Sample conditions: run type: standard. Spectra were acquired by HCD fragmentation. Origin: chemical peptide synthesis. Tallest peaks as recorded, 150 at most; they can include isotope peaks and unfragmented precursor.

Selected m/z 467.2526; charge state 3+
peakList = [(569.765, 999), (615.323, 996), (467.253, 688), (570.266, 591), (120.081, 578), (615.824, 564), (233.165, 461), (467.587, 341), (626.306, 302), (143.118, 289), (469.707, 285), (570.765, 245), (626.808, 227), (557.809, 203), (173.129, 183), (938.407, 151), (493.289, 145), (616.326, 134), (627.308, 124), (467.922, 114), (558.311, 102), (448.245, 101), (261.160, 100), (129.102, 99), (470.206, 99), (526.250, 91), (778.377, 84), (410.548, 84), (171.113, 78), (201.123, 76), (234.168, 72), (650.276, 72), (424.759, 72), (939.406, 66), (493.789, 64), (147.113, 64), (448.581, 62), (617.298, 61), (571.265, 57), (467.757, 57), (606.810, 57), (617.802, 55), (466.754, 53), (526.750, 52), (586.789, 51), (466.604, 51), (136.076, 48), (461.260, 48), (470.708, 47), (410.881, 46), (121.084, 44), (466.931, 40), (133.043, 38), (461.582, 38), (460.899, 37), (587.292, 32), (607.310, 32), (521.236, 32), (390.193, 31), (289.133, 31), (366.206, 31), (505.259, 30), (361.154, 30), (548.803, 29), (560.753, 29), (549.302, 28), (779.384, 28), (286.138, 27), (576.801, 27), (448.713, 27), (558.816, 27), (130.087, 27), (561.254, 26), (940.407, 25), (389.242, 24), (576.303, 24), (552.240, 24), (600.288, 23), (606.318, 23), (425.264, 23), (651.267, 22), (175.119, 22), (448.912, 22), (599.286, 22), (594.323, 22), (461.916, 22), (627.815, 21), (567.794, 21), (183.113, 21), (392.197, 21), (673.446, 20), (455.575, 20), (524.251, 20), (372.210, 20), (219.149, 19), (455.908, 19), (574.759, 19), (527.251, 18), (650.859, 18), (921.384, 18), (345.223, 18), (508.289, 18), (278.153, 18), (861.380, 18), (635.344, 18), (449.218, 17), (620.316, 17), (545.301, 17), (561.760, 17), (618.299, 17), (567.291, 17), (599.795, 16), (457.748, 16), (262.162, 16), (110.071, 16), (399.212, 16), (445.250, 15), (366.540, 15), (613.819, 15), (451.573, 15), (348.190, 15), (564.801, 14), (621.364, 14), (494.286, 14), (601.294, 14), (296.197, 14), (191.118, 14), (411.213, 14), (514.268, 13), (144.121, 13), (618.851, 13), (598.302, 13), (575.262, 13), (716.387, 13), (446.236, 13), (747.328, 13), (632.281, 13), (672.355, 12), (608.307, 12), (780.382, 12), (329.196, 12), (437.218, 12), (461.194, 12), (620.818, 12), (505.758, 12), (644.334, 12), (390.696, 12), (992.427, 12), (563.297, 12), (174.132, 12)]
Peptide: GLDEHARLYLGR (prob. 99%)
Molecular formula: C61H98N20O18
Calculated mass: 1398.7368 Da
Matched intensity: 40%
Neutral mass: 1398.736 Da
Annotated peaks: 110.07: imm. H | 136.08: imm. Y | 143.12: a2 | 144.12: a2 13C | 171.11: b2 | 175.12: y1 | 286.14: b3 | 345.22: y3 | 372.21: y9(3+) | 389.24: y6(2+) | 390.19: b7(2+) | 390.70: b7(2+) 13C | 410.55: y10(3+) | 410.88: y10(3+) 13C | 411.21: y10(3+) 13C2 | 424.76: y7(2+) | 425.26: y7(2+) 13C | 448.25: y11(3+) | 448.58: y11(3+) 13C | 448.91: y11(3+) 13C2 | 461.58: precursor-NH3(3+) | 461.92: precursor-NH3(3+) 13C | 467.25: precursor(3+) | 467.59: precursor(3+) 13C | 467.92: precursor(3+) 13C2 | 493.29: y8(2+) | 493.79: y8(2+) 13C | 508.29: y4 | 548.80: y9-H2O(2+) | 549.30: y9-H2O(2+) 13C | 552.24: b5 | 557.81: y9(2+) | 558.31: y9(2+) 13C | 558.82: y9(2+) 13C2 | 576.30: b10-NH3(2+) | 576.80: b10-NH3(2+) 13C | 606.32: y10-H2O(2+) | 606.81: y10-NH3(2+) | 607.31: y10-NH3(2+) 13C | 615.32: y10(2+) | 615.82: y10(2+) 13C | 616.33: y10(2+) 13C2 | 621.36: y5